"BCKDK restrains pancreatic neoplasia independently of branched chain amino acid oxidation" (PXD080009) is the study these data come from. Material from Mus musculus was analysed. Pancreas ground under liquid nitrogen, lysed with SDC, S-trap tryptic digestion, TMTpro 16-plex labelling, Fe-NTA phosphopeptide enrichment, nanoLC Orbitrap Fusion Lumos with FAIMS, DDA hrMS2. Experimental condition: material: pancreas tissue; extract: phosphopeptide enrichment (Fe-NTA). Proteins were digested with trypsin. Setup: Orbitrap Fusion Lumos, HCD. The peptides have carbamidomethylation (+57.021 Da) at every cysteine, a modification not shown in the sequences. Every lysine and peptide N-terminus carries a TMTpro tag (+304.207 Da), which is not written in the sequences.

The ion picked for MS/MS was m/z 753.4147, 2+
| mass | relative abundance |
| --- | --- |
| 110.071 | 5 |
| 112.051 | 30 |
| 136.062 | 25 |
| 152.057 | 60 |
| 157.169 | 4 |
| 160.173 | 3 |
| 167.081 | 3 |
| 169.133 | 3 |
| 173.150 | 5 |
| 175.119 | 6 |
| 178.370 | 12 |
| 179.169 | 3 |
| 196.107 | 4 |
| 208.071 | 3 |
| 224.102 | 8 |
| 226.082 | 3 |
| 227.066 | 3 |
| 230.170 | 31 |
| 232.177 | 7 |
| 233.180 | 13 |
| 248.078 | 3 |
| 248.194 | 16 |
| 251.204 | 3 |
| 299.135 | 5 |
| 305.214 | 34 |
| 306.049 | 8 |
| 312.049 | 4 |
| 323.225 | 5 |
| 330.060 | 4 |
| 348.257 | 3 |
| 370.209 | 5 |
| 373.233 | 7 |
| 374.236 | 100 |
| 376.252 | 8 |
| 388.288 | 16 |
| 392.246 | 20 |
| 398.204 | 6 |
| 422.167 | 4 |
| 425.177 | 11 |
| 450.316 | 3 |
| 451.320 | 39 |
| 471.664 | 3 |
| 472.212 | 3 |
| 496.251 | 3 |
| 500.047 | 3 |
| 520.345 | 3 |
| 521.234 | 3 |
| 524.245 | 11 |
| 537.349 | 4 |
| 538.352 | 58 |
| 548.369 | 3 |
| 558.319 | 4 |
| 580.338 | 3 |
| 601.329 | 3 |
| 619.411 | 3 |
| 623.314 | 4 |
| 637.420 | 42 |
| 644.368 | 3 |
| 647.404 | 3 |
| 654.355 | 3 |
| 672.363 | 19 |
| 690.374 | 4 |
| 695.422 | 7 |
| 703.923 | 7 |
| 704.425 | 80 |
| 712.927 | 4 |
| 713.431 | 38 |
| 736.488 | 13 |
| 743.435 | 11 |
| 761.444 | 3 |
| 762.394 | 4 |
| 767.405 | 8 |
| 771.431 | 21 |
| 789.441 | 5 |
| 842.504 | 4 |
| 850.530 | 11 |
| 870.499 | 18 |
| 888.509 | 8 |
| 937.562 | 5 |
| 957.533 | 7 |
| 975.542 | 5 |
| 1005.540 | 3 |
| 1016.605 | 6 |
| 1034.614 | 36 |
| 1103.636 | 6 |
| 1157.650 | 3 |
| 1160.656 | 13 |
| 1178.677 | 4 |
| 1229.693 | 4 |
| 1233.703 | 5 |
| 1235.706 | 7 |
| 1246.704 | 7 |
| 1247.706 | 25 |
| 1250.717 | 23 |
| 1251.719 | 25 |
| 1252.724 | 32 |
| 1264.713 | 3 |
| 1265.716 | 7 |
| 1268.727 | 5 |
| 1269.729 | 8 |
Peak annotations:
precursor-H3PO4 2+ 704.425
y2 538.352
y3 637.420
y1 451.320
y7 1034.614
cleaved tag 305.214
b5-H3PO4 771.431
b4-H3PO4 672.363
b6-H3PO4 870.499
y4 736.488
y5 850.530
b7-H3PO4 957.533
internal PSNV 398.204
y7-H2O 1016.605
y6 937.562
internal PSN 299.135
b3-H3PO4 558.319
y3-H2O 619.411
b1 472.212
y2-H2O 520.345
Peptide call: S(ph)PSNVVSK
Match probability: 0.99
Modifications: phosphorylation on S1; Formula: C50[13C]14H111N12[15N]4O22P; Monoisotopic mass: 1504.8148 Da; Organism: Mus musculus; Observed mass: 1504.815 Da; Residues the ladder does not order: none